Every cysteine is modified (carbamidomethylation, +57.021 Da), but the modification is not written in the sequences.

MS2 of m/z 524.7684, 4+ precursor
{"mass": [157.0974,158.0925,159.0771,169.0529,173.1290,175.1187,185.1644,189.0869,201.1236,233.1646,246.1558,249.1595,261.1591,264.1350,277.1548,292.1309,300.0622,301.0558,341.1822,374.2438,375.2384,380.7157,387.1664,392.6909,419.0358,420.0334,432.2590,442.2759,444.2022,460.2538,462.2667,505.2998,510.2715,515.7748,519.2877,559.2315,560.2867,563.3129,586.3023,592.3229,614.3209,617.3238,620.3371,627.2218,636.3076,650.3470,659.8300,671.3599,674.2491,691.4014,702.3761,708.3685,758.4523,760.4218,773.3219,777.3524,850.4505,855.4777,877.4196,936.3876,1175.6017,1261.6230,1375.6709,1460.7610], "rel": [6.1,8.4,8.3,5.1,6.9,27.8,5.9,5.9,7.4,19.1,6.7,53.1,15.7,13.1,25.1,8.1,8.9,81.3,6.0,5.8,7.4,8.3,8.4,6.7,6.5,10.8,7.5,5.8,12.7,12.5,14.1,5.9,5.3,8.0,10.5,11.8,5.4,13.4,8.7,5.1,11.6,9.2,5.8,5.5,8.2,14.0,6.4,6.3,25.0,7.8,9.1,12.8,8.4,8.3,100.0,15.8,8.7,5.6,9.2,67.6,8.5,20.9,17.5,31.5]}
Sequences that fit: unknown

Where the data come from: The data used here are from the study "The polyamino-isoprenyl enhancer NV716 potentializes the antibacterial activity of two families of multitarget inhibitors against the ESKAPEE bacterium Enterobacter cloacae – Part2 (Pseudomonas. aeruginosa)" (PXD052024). The sample originates from Pseudomonas aeruginosa BWHPSA046. Experimental condition: strain: PAO1; material: total cell lysate; extract: streptavidin enrichment of desthiobiotin-clicked proteins. Enzyme used for proteolysis: trypsin. The peptides were measured on Q Exactive Plus. Charge deconvolution was applied to those fragments whose charge was readable.